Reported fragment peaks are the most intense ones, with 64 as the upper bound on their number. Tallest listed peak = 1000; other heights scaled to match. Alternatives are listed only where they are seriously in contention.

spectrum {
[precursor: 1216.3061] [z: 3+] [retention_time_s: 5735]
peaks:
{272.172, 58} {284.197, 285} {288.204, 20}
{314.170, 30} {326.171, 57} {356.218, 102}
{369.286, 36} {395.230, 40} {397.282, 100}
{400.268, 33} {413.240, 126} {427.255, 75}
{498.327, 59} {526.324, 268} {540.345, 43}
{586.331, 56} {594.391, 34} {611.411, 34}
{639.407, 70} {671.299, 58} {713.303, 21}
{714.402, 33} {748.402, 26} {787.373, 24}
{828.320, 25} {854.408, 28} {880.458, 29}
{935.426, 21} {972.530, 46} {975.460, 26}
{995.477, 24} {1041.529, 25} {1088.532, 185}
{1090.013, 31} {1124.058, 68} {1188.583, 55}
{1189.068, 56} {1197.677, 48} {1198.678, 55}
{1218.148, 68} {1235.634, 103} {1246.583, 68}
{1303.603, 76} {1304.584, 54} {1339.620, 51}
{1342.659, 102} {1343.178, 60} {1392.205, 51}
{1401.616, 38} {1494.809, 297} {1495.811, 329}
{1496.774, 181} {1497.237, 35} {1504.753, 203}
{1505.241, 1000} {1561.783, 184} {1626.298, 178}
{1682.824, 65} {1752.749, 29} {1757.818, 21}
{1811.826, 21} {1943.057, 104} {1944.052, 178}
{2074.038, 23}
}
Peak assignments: 272.172 y2 | 284.197 b3 | 314.170 internal-VVD | 326.171 internal-PEV | 356.218 internal-LIE | 369.286 a4 | 397.282 b4 | 400.268 y3 | 427.255 internal-EVVV | 498.327 a5 | 526.324 b5 | 611.411 a6 | 639.407 b6 | 1197.677 y11 | 1198.678 y11 13C | 1494.809 y14 | 1495.811 y14 13C | 1504.753 y27++ | 1943.057 y18 | 1944.052 y18 13C
Likeliest peptide: AVLIELPEVVDYTMMPTHIPAEGGAWEVVVKPR
Estimated probability: 90%
Modified residues: none
Chemical formula: C167H264N40O47S2
Monoisotopic mass: 3645.8939 Da
Precursor error: +0.7 ppm
Organism: Mus musculus
Precursor neutral mass: 3645.896 Da
Residues whose order the peaks leave open: A1-L3, P7-M15, P16-I19, P20-E22, G23-V30, P32-R33

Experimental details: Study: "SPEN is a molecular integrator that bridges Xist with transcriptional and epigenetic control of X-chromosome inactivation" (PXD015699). Organism of origin: Mus musculus. Conditions of this sample: material: nuclear extract; extract: GFP-trap immunoprecipitate. Peptides were generated by digestion with trypsin. The instrument in this experiment was Q Exactive HF-X; ions were fragmented by HCD.